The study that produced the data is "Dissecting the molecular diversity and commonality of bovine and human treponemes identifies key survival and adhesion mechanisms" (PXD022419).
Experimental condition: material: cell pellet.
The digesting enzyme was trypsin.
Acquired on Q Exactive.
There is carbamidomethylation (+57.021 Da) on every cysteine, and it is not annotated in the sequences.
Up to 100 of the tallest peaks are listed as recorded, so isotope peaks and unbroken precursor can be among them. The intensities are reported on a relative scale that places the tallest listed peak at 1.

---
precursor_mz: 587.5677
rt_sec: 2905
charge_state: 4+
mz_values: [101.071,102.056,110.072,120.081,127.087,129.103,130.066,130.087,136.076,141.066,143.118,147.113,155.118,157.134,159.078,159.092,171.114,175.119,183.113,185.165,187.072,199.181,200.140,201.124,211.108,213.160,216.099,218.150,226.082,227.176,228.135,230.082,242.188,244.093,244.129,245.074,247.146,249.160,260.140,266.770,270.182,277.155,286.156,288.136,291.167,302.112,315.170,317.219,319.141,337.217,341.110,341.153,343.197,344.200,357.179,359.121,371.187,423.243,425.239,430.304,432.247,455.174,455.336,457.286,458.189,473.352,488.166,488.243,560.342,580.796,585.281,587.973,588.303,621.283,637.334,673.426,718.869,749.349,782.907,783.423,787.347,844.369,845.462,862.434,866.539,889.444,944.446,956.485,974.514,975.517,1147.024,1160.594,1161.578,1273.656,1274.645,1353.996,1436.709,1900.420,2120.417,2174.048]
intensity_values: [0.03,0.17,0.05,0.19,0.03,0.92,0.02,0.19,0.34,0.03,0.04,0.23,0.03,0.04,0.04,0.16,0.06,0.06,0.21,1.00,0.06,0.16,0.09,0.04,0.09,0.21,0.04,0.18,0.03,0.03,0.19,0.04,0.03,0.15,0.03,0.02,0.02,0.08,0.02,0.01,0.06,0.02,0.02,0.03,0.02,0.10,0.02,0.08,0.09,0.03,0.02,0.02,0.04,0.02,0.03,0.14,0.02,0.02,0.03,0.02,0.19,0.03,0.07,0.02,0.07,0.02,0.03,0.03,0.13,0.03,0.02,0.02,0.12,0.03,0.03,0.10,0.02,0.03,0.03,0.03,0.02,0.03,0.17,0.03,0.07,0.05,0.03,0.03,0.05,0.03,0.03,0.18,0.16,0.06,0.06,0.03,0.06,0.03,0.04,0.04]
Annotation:
102.056  imm(E)
129.103  y1-H2O
130.087  y1-NH3
136.076  imm(Y)
143.118  internal-LG-CO
147.113  y1
159.078  internal-GE-CO
171.114  internal-LG
185.165  a2
187.072  internal-GE
199.181  internal-IL-CO
200.140  y2-H2O
201.124  y2-NH3
213.160  b2
216.099  internal-NE-CO
218.150  y2
226.082  internal-NE-H2O
227.176  internal-IL
228.135  internal-LN
242.188  internal-IK
244.093  internal-NE
244.129  internal-KD
249.160  internal-YL-CO
277.155  internal-YL
317.219  y3
337.217  y6++
341.110  internal-NED-H2O
343.197  internal-DVK
344.200  internal-DVK M+1
357.179  internal-LNE
359.121  internal-NED
423.243  y8++
432.247  y4
458.189  internal-NEDV
560.342  y5
580.796  y11++
637.334  y12++
673.426  y6
718.869  y13++
782.907  y14++
783.423  b7
845.462  y8
974.514  y9
975.517  y9 M+1
1160.594  y11
1273.656  y12
Top hit: VILNEDVKYLGEEGDIKDVAK [99%]
Theoretical neutral mass: 2346.2319 Da | Mass error: +4.2 ppm | Share of listed intensity explained: 69% | Bond coverage: 13 of 20 | Protein match: Large ribosomal subunit protein bL9 (rplI, A0AA87NP64) | Location: 3-23 | Precursor neutral mass: 2346.242 Da | Residues whose order the peaks leave open: V1-I2, L3-V7, G11-E12, G14-D15